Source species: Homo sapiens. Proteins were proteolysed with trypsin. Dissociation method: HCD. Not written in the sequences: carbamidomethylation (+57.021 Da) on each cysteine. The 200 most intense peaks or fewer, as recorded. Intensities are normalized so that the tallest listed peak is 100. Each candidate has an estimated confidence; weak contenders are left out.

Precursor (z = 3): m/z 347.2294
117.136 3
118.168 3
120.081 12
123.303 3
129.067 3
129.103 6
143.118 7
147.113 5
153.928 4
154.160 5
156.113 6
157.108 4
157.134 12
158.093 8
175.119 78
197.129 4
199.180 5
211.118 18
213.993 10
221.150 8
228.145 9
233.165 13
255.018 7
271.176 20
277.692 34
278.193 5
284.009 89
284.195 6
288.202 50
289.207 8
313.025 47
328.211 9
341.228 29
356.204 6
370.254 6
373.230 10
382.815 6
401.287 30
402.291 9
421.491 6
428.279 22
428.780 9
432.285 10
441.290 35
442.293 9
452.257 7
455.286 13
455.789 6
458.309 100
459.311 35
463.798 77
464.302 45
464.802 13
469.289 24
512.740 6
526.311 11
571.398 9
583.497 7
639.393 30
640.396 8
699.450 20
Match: LARQLGLIR
Reliability: 0.99
Modifications: none
Calculated monoisotopic mass: 1038.6662 Da
Share of listed intensity explained: 67%
Protein: ERI1 exoribonuclease 2 (ERI2, A8K979)
Position in protein: 6-14
Species: Homo sapiens
Neutral mass: 1038.666 Da
Order taken from the database: none
Assignments: 458.309 y4, 175.119 y1, 463.798 y8 2+, 288.202 y2, 464.302 y8 2+ iso1, 441.290 a4, 459.311 y4 iso1, 639.393 b6, 401.287 y3, 341.228 b3, 469.289 b4, 428.279 y7 2+, 699.450 y6, 271.176 y2-NH3, 464.802 y8 2+ iso2, 455.286 y8-NH3 2+, 157.134 a2, 428.780 y7 2+ iso1, 228.145 int AR, 571.398 y5, 442.293 a4 iso1, 402.291 y3 iso1, 640.396 b6 iso1, 158.093 y1-NH3, 289.207 y2 iso1, 452.257 b4-NH3, 284.195 int LGL, 455.789 y8-NH3 2+ iso1, 356.204 int ARQ, 157.108 y1-H2O